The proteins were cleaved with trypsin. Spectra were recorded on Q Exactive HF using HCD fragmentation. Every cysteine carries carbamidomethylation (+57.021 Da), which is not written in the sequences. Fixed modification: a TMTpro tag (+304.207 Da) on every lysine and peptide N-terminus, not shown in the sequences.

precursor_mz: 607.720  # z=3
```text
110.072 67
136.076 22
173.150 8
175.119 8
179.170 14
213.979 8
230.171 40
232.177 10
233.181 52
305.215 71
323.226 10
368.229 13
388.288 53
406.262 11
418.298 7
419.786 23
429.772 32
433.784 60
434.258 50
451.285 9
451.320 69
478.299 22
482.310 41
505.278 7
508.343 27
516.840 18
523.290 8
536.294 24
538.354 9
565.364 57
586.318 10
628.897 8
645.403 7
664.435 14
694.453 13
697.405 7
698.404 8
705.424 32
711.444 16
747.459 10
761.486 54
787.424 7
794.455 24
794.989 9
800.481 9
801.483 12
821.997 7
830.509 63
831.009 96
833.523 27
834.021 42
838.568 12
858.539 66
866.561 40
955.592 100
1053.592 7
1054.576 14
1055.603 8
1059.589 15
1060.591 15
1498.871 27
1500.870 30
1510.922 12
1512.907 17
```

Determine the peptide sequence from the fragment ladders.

Precursor record: m/z 607.720 | charge 3+ | neutral mass 1820.138 Da.

y ions, from the C-terminus, starting at water plus a proton (19.018):
y1 451.320: +432.302 = K(+304.21)
y2 565.364: +114.044 = N
y3 664.435: +99.071 = V
y4 761.486: +97.051 = P
y5 858.539: +97.053 = P
y6 955.592: +97.053 = P
From the final y ion to the full peptide (MH+): 865.55 = perhaps E + K(+304.21), after taking off the terminal +304.21 (order unknown)

Stepping through the b ions from the N-terminus, beginning from a proton (1.007):
b1 434.258: +433.251 = E with the terminal +304.21
b2 866.561: +432.303 = K(+304.21)

This spectrum was matched to EKPPPVNK, which has a computed mass of 1820.134 Da.

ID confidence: 99%
Assigned peaks: whole tag = 305.215, a(1) = 406.262, y(5)^2 = 429.772, b(2)^2 = 433.784, b(1) = 434.258, y(1) = 451.320, y(6)^2 = 478.299, b(3)^2 = 482.310, int. PPPVN = 505.278, y(2) = 565.364, b(6)^2 = 628.897, y(3) = 664.435, y(7)^2 = 694.453, y(4) = 761.486, a(2) = 838.568, y(5) = 858.539, b(2) = 866.561, y(6) = 955.592